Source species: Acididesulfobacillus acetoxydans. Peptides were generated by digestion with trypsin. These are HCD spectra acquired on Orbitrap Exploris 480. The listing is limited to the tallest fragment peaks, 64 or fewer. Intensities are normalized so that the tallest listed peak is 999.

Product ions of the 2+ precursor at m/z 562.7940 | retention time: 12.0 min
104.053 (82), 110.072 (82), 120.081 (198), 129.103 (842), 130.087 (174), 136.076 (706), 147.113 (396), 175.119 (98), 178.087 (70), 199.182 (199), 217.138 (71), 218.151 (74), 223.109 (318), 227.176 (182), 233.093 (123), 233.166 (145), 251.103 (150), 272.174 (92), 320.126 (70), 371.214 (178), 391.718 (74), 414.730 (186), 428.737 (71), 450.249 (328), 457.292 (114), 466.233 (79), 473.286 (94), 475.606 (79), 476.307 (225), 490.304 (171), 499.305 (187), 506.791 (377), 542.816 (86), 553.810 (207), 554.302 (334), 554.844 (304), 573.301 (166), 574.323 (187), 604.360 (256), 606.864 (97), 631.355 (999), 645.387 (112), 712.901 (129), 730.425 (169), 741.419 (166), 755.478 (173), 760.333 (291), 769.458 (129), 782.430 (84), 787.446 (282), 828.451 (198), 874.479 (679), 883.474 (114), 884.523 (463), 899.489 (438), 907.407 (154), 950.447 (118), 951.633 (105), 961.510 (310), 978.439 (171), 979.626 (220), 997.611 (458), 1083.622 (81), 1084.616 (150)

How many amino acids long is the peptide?
A total of 11 residues.

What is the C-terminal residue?
That is arginine (R).

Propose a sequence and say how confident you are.
YSSGVGTALNR
Certainty: high

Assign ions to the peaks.
m/z 631.355: y6
m/z 136.076: imm. Y
m/z 874.479: y9
m/z 223.109: a2
m/z 961.510: y10
m/z 787.446: y8
m/z 730.425: y7
m/z 251.103: b2
m/z 233.093: b2-H2O
m/z 175.119: y1
m/z 473.286: y4
m/z 428.737: y9-H2O^2
m/z 320.126: b3-H2O
Likely also present: KLELREPIK (2+, m/z 563.36): y1 147.113, y6 755.478, b6 769.458, y7 884.523, y8 997.611